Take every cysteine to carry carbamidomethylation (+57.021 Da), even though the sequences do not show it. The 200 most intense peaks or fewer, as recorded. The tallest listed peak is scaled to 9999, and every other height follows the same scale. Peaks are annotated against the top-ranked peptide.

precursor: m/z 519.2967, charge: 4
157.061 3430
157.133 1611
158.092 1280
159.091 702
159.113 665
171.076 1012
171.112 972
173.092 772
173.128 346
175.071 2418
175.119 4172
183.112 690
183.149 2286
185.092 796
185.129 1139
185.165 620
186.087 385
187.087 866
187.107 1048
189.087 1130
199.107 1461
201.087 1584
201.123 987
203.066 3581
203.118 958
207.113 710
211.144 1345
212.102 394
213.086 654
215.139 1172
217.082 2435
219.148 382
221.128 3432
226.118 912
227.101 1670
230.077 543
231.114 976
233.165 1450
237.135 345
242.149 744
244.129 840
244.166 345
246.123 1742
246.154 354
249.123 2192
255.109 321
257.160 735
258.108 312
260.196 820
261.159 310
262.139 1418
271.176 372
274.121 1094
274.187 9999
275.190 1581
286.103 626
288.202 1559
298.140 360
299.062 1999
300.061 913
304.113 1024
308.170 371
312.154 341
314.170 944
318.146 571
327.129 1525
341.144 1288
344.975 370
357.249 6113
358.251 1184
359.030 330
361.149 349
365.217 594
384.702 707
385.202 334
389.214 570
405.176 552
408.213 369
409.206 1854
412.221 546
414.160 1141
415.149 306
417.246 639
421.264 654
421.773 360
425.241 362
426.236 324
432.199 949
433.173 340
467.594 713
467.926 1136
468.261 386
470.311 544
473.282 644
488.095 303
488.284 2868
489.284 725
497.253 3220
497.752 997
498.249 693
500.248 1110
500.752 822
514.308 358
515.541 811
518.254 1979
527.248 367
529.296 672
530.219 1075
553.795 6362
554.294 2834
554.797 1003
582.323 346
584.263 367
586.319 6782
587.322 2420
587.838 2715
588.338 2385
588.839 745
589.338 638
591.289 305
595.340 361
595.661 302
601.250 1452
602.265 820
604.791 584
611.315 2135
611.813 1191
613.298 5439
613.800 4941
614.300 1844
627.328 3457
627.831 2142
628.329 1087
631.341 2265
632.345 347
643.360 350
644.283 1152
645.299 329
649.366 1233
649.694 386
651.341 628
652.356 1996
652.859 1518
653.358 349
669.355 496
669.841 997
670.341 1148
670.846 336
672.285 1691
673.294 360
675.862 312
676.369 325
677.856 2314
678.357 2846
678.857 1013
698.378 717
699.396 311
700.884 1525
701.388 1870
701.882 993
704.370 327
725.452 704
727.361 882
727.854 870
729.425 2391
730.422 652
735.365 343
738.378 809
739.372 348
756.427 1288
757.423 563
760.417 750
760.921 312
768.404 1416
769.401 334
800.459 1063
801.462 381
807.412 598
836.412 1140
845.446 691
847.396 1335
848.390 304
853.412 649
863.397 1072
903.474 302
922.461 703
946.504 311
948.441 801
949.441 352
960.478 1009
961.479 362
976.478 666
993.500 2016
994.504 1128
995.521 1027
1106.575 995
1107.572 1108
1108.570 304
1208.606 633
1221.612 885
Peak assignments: 175.119 (y1 +R); 274.187 (y2 +V); 389.214 (y3 +D); 631.341 (y5 +IE); 768.404 (y6 +H); 384.702 (y6^2+); 995.521 (y8 +NI); 1221.612 (y10 +PE); 611.315 (y10^2+); 760.417 (y13^2+ +GIK); 649.366 (y17^3+); 725.452 (b7); 158.092 (y1-NH3); 257.160 (y2-NH3); 500.248 (y4-H2O); 1106.575 (y9-H2O); 183.112 (b2-NH3); 312.154 (b3-NH3); 425.241 (b4-NH3); 595.340 (b6-NH3); 275.190 (y2 isotope); 385.202 (y6^2+ isotope); 611.813 (y10^2+ isotope); 632.345 (y5 isotope); 649.694 (y17^3+ isotope); 760.921 (y13^2+ isotope); 769.401 (y6 isotope); 1107.572 (y9-H2O isotope); 1108.570 (y9-H2O 2nd isotope)
Proposed sequence: KAELLGIKPENIHIEDVR
Estimated probability: 99%
Alternatives: none close
Theoretical neutral mass: 2073.1582 Da | Mass error: -0.3 ppm | Intensity explained: 16% | Protein: Argininosuccinate synthase (argG, Q5LWG3) | Location: 51-68 | Organism: Ruegeria pomeroyi | Neutral mass: 2073.158 Da | Residues the ladder does not order: A2-L5, G6-I7, P9-E10, N11-I12, I14-E15
Further peaks fit a co-eluting peptide: SDTFIADRIEFDK (3+, m/z 519.59): 203.066 (b2); 262.139 (y2); 304.113 (b3); 409.206 (y3); 922.461 (y7); 993.500 (y8)

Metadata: The study's record names Alteromonas macleodii and Ruegeria pomeroyi DSS-3. Sample details: strain: DSS-3; material: cells; medium: acetate. Digest: trypsin. The experiment used Orbitrap Fusion as its mass spectrometer.